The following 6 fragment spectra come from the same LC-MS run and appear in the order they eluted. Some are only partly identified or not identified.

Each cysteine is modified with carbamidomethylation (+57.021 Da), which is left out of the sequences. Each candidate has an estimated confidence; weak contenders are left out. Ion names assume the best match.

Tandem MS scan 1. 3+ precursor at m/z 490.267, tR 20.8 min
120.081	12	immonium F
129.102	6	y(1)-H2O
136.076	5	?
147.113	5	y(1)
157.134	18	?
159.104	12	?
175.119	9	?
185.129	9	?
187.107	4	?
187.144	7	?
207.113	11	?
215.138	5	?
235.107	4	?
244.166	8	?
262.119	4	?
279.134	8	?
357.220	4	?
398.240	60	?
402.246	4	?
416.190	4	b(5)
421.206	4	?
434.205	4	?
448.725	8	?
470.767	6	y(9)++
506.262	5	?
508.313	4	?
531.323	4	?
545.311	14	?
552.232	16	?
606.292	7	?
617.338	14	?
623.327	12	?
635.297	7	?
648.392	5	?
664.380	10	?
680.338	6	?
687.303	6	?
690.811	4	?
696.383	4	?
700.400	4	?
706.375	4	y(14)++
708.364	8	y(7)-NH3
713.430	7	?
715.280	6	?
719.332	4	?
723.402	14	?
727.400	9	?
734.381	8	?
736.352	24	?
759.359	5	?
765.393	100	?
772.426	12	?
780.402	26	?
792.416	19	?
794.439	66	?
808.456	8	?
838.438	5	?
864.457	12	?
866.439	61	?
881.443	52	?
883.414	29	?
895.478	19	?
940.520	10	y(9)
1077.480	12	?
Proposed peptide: GGLGMLKSFSSSGIK, 0.90
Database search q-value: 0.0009
Likely also present: LTGYFPGPK (2+, m/z 490.27): b(2) 215.138, y(2) 244.166, y(4) 398.240, y(5) 545.311, y(7) 765.393, y(8) 866.439

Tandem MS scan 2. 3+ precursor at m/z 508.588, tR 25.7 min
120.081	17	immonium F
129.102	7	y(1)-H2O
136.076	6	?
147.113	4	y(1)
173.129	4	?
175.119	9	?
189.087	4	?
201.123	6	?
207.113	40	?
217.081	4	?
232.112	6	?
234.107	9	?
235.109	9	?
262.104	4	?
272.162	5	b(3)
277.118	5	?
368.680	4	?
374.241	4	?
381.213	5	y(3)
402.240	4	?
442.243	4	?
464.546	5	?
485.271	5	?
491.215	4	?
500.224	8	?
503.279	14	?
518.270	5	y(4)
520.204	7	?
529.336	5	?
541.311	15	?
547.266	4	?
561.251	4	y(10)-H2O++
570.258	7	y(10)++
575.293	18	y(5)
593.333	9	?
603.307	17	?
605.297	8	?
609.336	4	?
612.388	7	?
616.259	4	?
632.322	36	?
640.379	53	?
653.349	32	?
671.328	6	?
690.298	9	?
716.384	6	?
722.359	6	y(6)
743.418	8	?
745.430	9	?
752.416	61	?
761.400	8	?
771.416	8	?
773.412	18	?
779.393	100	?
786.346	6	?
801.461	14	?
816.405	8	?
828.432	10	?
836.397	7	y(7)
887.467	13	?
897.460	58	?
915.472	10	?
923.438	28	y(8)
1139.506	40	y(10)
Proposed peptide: TGLISESNFGHFSK, 0.99
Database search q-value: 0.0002

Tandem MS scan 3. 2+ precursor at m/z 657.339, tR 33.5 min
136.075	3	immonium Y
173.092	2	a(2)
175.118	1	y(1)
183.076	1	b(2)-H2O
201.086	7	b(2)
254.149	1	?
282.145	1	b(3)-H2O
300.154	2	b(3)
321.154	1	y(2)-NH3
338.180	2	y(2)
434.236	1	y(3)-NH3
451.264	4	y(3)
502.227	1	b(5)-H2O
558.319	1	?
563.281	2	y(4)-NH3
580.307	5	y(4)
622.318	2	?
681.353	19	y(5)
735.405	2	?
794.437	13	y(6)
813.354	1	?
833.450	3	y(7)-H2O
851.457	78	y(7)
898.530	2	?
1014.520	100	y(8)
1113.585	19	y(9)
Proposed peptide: EAVYGLTEIYR, 0.99
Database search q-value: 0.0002

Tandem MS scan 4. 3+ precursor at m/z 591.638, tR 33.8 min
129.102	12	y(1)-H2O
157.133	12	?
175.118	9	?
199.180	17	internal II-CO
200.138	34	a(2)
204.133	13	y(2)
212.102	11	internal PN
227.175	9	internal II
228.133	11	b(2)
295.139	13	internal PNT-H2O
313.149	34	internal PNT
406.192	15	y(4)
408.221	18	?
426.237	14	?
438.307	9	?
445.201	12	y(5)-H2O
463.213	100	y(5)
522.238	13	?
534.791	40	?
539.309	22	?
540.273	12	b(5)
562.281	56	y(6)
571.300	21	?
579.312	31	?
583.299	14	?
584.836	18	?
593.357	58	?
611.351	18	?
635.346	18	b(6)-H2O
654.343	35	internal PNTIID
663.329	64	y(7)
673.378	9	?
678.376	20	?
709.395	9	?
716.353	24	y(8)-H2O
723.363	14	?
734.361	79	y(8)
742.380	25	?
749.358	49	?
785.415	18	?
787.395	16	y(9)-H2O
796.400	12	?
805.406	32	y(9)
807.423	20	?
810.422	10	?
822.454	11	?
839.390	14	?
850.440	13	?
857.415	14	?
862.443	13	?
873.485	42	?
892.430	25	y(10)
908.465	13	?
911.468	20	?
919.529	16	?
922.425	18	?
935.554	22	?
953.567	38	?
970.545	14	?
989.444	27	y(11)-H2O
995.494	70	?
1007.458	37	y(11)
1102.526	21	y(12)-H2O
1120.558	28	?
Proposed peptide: NLPNTIIDSAATVGSDGK, 0.99
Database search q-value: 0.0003

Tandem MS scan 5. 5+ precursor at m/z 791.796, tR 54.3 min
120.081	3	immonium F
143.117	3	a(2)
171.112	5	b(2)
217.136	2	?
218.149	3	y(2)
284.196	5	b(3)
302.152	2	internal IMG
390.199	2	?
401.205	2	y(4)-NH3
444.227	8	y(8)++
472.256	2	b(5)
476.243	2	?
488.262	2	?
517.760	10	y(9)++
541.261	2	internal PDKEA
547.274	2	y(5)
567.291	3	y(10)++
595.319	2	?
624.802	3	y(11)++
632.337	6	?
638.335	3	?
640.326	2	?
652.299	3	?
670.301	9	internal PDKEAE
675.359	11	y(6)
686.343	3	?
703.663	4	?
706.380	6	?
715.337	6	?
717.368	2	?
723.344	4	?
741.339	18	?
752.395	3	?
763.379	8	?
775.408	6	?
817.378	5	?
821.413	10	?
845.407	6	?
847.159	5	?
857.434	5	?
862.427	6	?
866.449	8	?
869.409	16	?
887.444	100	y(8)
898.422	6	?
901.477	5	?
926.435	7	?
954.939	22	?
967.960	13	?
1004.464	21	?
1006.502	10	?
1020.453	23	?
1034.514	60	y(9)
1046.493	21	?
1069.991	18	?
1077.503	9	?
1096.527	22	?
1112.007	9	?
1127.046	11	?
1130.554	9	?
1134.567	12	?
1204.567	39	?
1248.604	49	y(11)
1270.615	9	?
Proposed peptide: VAIMGVGGLGHLAIQFAHAM[Oxidation]GCDVTAIDVFPDKEAEAK, 0.80 / VAIM[Oxidation]GVGGLGHLAIQFAHAMGCDVTAIDVFPDKEAEAK, 0.05
Too few site-determining ions to place the modification firmly.

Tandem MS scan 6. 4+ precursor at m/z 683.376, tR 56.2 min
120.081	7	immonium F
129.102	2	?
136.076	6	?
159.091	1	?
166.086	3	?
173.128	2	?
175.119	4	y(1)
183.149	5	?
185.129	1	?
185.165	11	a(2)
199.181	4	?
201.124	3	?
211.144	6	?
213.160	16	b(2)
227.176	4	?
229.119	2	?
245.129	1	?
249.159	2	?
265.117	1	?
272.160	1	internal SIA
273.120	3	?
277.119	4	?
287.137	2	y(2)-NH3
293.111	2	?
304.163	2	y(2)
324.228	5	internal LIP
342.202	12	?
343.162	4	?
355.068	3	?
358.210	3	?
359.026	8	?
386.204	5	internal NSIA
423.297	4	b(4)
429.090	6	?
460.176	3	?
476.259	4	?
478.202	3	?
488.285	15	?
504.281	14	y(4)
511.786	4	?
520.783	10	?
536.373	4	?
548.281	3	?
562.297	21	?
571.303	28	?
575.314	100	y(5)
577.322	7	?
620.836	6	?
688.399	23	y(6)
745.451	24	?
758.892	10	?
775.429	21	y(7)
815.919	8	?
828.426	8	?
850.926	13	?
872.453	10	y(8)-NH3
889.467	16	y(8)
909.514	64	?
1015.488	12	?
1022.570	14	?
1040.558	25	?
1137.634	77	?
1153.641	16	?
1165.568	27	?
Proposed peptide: VLIPIIVLHDHDTVFENSIASLER, 0.90
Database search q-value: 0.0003

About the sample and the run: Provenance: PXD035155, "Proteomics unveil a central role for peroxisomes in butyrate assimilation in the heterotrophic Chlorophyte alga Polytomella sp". Organism: Polytomella sp. SAG 198.80. The sample: strain: SAG 198.80; material: cells; medium: HBP medium with butyrate (1 gC/L); time: exponential growth phase. Protease used: trypsin. The mass spectrometer was Q Exactive HF.